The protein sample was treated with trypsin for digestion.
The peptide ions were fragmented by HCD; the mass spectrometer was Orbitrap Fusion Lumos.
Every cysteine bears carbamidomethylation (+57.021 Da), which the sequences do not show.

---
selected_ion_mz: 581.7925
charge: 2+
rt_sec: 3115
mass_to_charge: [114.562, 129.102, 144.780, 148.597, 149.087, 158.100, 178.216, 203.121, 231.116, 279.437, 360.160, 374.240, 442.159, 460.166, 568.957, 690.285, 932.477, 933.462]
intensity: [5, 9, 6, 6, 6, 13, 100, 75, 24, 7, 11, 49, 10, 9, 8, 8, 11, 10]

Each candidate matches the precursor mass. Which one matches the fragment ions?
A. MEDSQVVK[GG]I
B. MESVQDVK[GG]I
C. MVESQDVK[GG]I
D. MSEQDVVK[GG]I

C, namely MVESQDVK[GG]I.

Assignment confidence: high, 99%
Labelled peaks:
203.121: a2
231.116: b2
360.160: b3
374.240: y2
460.166: int(ESQD)
690.285: b6
932.477: y7